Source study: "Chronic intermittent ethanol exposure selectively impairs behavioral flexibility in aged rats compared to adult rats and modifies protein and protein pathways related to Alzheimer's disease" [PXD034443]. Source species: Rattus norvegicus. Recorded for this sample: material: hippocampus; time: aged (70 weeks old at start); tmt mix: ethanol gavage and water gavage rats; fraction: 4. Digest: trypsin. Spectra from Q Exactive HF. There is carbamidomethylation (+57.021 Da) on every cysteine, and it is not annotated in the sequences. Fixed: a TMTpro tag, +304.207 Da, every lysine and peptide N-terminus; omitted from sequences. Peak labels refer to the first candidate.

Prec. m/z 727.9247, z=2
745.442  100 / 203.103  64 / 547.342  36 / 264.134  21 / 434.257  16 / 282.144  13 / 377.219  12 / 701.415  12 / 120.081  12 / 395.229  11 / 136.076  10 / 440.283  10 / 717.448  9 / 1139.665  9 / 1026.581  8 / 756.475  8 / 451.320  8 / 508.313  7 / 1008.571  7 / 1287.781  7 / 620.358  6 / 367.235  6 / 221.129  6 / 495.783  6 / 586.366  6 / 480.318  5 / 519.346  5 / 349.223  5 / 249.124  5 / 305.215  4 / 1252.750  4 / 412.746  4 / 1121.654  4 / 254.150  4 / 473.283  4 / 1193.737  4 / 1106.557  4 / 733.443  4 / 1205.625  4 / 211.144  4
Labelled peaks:
y2 203.10
b1 434.26
b2 547.34
b4 745.44
b7 1026.58
b8 1139.67
b9 1252.75
b7-H2O 1008.57
b8-H2O 1121.65
a2 519.35
a4 717.45
int(LP) 211.14
int(PPS-H2O) 264.13
int(PPS) 282.14
int(PPSL) 395.23
int(PPSLL) 508.31
tag ion 305.22
Ranking:
- ELPTPPSLLPS: 99%
Modified residues: only the fixed ones
Elemental formula: C61[13C]7H112N12[15N]2O20
Calculated monoisotopic mass: 1453.8353 Da
Precursor mass error: -0.3 ppm
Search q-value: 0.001
Precursor neutral mass: 1453.835 Da